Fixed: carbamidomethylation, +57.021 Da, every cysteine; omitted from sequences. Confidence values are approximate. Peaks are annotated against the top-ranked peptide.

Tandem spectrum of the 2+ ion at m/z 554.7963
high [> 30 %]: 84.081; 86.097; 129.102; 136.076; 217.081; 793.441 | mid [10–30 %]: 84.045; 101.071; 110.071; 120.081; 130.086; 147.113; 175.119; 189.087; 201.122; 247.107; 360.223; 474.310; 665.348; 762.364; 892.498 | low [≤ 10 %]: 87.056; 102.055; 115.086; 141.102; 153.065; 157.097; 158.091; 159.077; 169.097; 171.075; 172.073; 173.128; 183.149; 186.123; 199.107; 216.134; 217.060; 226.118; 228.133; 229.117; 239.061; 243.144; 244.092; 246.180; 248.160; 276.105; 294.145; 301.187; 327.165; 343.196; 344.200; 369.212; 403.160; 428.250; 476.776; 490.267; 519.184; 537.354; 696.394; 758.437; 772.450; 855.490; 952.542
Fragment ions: 147.113 y1 | 248.160 y2 | 696.394 y6 | 793.441 y7 | 217.081 b2 | 762.364 b7 | 129.102 y1-H2O | 130.086 y1-NH3 | 189.087 a2 | 84.045 Imm-E-H2O | 84.081 Imm-K-NH3 | 86.097 Imm-L/I | 102.055 Imm-E
Rank 1: SEVPLVDVTK with a sodium ion in place of a proton (+21.982 Da); the site is not settled (0.90)
Protein match: Unconventional myosin-Ib (Myo1b, Q05096)
Protein positions: 1027-1036

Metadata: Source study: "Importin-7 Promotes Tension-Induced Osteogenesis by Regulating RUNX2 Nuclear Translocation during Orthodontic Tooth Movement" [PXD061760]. Sample from Rattus norvegicus. Experimental condition: material: bone marrow mesenchymal stem cells (lysate); pull-down: IgG control; extract: immunoprecipitate. The digestion used trypsin. MS instrument: Q Exactive. Where isotope peaks gave a fragment's charge, it was converted to its singly charged m/z.